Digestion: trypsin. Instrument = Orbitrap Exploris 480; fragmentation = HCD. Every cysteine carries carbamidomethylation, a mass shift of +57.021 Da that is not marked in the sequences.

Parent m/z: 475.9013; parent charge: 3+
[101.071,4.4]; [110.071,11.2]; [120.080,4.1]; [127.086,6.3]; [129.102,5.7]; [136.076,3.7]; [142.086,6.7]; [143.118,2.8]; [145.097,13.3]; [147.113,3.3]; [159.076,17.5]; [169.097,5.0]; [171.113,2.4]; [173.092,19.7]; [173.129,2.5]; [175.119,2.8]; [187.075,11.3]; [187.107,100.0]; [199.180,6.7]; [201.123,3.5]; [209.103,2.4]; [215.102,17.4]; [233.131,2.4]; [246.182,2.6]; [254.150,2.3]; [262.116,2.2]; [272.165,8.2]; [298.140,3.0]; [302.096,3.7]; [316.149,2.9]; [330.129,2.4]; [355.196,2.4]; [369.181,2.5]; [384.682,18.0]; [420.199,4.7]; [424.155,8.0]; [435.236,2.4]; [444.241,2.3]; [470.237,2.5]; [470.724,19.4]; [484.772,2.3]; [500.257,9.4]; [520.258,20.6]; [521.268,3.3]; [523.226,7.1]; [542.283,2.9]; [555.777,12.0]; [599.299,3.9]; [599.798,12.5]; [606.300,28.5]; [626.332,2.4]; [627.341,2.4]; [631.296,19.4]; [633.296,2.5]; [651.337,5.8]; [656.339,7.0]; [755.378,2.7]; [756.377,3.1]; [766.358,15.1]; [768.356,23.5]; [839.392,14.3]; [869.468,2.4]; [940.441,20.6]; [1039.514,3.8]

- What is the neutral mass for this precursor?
  The calculation (m/z − 1.00728) × 3 returns 1424.682 Da.

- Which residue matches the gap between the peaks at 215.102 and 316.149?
  The step is 101.047; threonine (T) has residue mass 101.048 and matches it.

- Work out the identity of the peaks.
  110.071 H immonium | 143.118 internal AV-CO | 145.097 internal TA-CO | 171.113 internal AV | 173.092 internal TA | 173.129 internal VT-CO | 175.119 y1 | 187.107 a2 | 201.123 internal VT | 209.103 internal AH | 215.102 b2 | 298.140 b3-H2O | 316.149 b3 | 384.682 y6^2+ | 420.199 y7^2+ | 470.724 y8^2+ | 500.257 y4 | 520.258 y9^2+ | 555.777 y10^2+ | 606.300 y11^2+ | 631.296 y5 | 768.356 y6 | 839.392 y7 | 940.441 y8 | 1039.514 y9

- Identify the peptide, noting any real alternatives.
  1. DVTAVTAHMNNPR (confidence 0.99)

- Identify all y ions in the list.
  y1, y4, y5, y6, y7, y8, y9, y10 and y11.

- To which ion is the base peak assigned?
  Peak m/z 187.107 -> a2: the first 2 residues (DV), charge 1+, minus CO.

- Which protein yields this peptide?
  Gfo/Idh/MocA family oxidoreductase (GAN75_11920, A0A7J5JZU1, Bacteroides thetaiotaomicron), residues 187 to 199 (other genes whose proteins hold it: 8).

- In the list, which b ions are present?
  b2 and b3.